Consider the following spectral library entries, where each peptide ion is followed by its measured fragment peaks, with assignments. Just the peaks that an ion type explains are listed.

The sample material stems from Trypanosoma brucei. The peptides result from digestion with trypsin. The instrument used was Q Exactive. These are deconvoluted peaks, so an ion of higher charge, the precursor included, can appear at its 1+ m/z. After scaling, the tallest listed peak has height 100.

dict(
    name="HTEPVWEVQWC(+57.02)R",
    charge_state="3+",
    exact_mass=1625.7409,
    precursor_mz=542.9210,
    peaks=[(159.0918, 100, "imm(W)"), (649.2880, 92, "y4"), (564.2781, 84, "b5"), (521.2292, 80, "y3"), (748.3560, 67, "y5"), (200.1397, 52, "int. VQ-CO"), (175.1193, 52, "y1"), (750.3557, 51, "b6"), (879.3998, 42, "b7"), (877.3992, 41, "y6"), (110.0717, 40, "imm(H)"), (368.1571, 32, "b3"), (102.0555, 29, "imm(E)"), (228.1346, 25, "int. VQ"), (632.2656, 24, "y4-NH3"), (239.1142, 22, "b2"), (101.0715, 20, "imm(Q)"), (335.1498, 19, "y2"), (316.1322, 18, "int. WE"), (536.2832, 16, "a5"), (1063.4786, 15, "y7"), (546.2667, 13, "b5-H2O"), (732.3419, 12, "b6-H2O"), (861.3846, 10, "b7-H2O"), (318.1241, 10, "y2-NH3"), (465.2099, 10, "b4"), (631.2774, 9, "y4-H2O"), (197.1286, 7, "int. PV"), (447.1976, 7, "b4-H2O")]
)
Reliability: almost certain

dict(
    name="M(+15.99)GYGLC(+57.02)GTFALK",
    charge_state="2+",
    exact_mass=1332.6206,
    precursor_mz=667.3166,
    peaks=[(966.5081, 100, "y9"), (796.4039, 65, "y7"), (136.0761, 63, "imm(Y)"), (368.1279, 54, "b3"), (129.1026, 54, "y1-H2O"), (205.0647, 51, "b2"), (147.1131, 42, "y1"), (636.3741, 32, "y6"), (260.1976, 23, "y2"), (120.0812, 21, "imm(F)"), (304.1302, 19, "b3-CH4SO"), (130.0868, 19, "y1-NH3"), (177.0693, 19, "a2"), (331.2342, 17, "y3"), (478.3049, 14, "y4"), (1129.5752, 14, "y10"), (1186.6051, 10, "y11"), (909.4979, 10, "y8"), (340.1312, 10, "a3"), (141.0662, 9, "b2-CH4SO"), (425.1492, 8, "b4"), (133.0432, 6, "imm(C(cam))"), (361.1501, 6, "b4-CH4SO")]
)
Reliability: almost certain

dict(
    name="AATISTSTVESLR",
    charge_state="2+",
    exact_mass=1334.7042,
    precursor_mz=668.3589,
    peaks=[(979.5067, 100, "y9"), (892.4755, 31, "y8"), (175.1191, 26, "y1"), (791.4284, 23, "y7"), (244.1295, 22, "b3"), (226.1187, 22, "b3-H2O"), (1092.5925, 15, "y10"), (143.0818, 9, "b2"), (504.2768, 8, "y4"), (704.3998, 7, "y6"), (339.2014, 7, "b4-H2O"), (115.0870, 6, "a2"), (375.2357, 6, "y3"), (158.0927, 6, "y1-NH3"), (102.0556, 5, "imm(E)")]
)
Reliability: almost certain